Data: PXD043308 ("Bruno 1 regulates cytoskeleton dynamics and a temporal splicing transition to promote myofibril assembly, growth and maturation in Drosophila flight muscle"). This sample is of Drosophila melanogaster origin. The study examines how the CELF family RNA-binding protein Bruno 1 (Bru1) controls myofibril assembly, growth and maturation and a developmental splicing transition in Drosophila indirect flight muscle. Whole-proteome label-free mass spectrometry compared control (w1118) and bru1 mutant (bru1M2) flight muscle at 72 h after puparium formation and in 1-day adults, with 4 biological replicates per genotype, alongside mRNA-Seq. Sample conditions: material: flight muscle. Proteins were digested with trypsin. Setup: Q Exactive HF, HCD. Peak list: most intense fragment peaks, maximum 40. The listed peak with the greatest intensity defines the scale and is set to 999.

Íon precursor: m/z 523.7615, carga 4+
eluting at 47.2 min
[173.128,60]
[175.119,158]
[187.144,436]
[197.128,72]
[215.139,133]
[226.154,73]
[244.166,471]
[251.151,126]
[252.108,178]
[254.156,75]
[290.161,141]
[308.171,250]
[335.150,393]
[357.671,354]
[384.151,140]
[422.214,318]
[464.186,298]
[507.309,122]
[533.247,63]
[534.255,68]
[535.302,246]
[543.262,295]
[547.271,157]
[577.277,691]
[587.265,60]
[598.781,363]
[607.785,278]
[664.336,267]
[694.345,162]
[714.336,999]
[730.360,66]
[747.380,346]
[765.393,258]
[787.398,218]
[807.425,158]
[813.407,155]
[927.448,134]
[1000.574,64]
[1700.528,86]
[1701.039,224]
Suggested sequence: GLHNIETIEGTNVHLEC[Carbamidomethyl]R, confident, 99%
Molecular formula: C87H142N28O30S; Calculated monoisotopic mass: 2091.0167 Da; Mass error: +0.1 ppm; Matched intensity: 73%; Backbone bonds with an ion: 13 of 17; From protein: Titin (sls, Q9I7U4); Protein positions: 1296-1313; Protein's organism: Drosophila melanogaster; Measured neutral mass: 2091.017 Da; Stretches of unproven order: G1-H3, G10-T11, L15-E16
Ions assigned:
175.119,y1+
187.144,int TI-CO
197.128,int TI-H2O
215.139,int TI
251.151,int LH
252.108,int HN
290.161,b3-H2O+
308.171,b3+
335.150,y2+
357.671,y5++
422.214,b4+
534.255,y9-H2O++
535.302,b5+
543.262,y9++
577.277,y4+
598.781,y10-H2O++
607.785,y10++
664.336,b6+
714.336,y5+
747.380,b7-H2O+
765.393,b7+
813.407,y6+
927.448,y7+